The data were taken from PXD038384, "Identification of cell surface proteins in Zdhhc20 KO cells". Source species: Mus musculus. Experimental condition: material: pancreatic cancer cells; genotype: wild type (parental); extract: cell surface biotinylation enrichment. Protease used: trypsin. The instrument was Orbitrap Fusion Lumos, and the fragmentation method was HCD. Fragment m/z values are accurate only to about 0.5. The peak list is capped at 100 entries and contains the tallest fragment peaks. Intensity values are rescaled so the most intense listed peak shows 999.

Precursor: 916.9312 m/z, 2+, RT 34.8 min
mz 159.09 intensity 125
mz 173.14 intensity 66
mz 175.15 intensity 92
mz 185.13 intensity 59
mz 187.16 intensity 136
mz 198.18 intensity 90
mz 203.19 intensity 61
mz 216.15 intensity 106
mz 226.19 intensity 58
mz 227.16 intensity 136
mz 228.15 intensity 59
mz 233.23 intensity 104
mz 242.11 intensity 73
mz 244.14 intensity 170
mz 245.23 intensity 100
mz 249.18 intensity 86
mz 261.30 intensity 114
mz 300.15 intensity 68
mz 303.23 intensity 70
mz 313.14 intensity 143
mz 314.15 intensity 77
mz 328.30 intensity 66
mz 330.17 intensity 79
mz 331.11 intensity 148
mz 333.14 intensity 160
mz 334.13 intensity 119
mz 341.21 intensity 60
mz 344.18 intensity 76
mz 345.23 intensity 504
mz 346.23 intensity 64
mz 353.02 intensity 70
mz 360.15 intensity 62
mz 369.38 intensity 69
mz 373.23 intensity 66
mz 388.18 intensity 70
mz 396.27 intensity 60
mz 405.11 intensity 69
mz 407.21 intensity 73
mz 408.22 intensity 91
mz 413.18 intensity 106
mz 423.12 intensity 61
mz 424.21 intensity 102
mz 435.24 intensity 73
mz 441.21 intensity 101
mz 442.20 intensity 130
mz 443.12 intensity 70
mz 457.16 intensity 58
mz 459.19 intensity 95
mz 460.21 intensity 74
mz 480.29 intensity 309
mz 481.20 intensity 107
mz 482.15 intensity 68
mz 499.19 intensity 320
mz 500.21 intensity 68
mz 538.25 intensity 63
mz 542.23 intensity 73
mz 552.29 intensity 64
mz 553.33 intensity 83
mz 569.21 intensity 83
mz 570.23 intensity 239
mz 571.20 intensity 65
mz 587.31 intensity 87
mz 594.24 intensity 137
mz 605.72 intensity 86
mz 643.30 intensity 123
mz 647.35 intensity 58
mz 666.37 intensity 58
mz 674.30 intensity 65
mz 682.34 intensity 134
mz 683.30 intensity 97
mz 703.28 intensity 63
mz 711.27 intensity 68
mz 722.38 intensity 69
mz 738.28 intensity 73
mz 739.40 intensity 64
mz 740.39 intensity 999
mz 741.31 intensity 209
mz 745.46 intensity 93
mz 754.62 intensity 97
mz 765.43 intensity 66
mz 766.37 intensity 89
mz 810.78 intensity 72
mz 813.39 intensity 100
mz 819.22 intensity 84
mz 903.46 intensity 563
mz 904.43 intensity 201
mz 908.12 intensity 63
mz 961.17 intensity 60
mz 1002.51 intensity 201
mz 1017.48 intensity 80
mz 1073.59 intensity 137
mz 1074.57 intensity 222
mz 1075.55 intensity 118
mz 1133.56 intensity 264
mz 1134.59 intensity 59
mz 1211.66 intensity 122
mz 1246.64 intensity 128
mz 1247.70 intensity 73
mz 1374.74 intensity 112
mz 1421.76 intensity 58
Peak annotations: y3 at 333.14, y4 at 480.29, y5 at 643.30, y6 at 740.39, y7 at 903.46, y8 at 1002.51, y9 at 1133.56, y10 at 1246.64, y12 at 1374.74, b2 at 244.14, b3 at 331.11, b4 at 459.19, b6 at 587.31, y6-18 at 722.38, b2-18 at 226.19, b2-17 at 227.16, b3-18 at 313.14, b4-18 at 441.21, b4-17 at 442.20, b5-17 at 499.19, b6-18 at 569.21, b6-17 at 570.23, b7-18 at 682.34, b8-18 at 813.39, a2 at 216.15, a3 at 303.23, precursor-18^2 at 908.12, y4 M+1 at 481.20, b5-17 M+1 at 500.21, b6-17 M+1 at 571.20, y6 M+1 at 741.31, y7 M+1 at 904.43, y9 M+1 at 1134.59, y10 M+1 at 1247.70
Leading candidate: QDSQGALMVYPYFGEK
Probability: 99%
Runners-up: n/a
Molecular formula: C83H121N19O26S | Theoretical neutral mass: 1831.8451 Da | Mass error: +1.5 ppm | Bond coverage: 11 of 15 | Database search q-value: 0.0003 | Protein match: Neurogenic locus notch homolog protein 2 (Notch2, O35516) | Residues: 1581-1596 | Organism: Mus musculus | Neutral mass: 1831.848 Da